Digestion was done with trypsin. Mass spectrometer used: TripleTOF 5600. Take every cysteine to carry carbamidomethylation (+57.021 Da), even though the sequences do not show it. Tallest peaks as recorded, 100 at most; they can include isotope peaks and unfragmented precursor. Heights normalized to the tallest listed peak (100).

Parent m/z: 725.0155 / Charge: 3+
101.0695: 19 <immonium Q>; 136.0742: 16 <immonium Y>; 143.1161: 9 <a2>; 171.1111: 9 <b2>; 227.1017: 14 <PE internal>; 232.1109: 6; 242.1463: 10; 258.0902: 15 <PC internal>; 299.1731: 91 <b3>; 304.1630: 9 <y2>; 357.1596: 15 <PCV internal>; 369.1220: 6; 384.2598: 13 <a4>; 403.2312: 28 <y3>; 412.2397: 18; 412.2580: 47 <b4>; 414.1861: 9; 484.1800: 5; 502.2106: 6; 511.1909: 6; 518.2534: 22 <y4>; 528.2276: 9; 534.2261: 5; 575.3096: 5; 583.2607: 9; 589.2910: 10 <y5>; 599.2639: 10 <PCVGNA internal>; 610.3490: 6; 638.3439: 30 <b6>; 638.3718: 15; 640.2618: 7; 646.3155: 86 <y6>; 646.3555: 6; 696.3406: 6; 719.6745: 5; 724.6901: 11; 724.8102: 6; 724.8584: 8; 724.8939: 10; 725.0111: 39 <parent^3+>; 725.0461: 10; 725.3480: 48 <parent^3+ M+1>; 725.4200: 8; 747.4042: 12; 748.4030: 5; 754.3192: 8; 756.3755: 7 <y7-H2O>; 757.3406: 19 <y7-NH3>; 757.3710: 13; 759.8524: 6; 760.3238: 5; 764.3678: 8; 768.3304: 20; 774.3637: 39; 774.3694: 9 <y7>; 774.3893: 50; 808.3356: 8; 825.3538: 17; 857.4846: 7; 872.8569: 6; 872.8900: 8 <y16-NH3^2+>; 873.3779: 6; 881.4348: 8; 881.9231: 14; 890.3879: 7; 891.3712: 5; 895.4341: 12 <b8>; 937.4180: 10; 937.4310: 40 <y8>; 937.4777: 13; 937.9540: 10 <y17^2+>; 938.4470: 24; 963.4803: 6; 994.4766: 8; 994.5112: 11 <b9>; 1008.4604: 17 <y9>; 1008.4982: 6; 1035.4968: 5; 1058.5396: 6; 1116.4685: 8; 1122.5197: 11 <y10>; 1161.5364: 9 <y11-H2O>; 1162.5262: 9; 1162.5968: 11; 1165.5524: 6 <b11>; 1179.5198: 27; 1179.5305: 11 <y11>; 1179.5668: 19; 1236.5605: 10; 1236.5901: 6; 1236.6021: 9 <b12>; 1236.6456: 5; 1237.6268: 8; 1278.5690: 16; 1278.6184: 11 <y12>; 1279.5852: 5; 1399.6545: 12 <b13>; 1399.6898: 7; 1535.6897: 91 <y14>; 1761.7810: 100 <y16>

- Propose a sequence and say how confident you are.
  GLQLPEPCVGNAYQGADVER
Confidence: 99%

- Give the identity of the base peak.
  The peak at m/z 1761.7810 comes from y16, that is, the last 16 residues (PEPCVGNAYQGADVER), charge 1+.

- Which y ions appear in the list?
  y2, y3, y4, y5, y6, y7, y8, y9, y10, y11, y12, y14, y16 and y17.

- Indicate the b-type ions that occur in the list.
  b2, b3, b4, b6, b8, b9, b11, b12 and b13.

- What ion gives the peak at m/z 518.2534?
  m/z 518.2534 is y4: the last 4 residues (DVER), charge 1+.